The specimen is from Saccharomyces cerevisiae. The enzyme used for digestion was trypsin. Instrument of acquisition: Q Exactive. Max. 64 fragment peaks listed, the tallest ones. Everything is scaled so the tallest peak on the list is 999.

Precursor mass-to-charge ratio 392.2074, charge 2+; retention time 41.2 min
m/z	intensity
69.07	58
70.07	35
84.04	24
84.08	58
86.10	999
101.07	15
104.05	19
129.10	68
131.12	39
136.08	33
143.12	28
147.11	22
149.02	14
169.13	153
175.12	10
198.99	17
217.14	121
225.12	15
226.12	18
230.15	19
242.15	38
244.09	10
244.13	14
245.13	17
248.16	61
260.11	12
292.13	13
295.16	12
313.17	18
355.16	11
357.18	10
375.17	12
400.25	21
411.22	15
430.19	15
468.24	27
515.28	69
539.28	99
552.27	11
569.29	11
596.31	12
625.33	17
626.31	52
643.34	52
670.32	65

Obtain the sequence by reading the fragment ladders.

The precursor at m/z 392.2074 with charge 2+ has a neutral mass of 782.400 Da.

y ladder, read from the C-terminal end, beginning with water plus a proton (19.018):
y1 147.11: +128.09 = K
y2 248.16: +101.05 = T
y3 411.22: +163.06 = Y
y4 468.24: +57.02 = G
y5 539.28: +71.04 = A
y6 670.32: +131.04 = M
Last y ion to whole peptide (MH+): 113.09 = L/I

For the matched peptide, IMAGYTK, the calculated mass is 782.400 Da. The ladders do not distinguish L from I.

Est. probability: 99%
Fragment matches: 84.08 is imm K-NH3; 86.10 is imm L/I; 104.05 is imm M; 129.10 is y1-H2O; 136.08 is imm Y; 147.11 is y1; 217.14 is a2; 230.15 is y2-H2O; 245.13 is b2; 248.16 is y2; 260.11 is internal MAG; 292.13 is internal AGY; 411.22 is y3; 468.24 is y4; 539.28 is y5; 670.32 is y6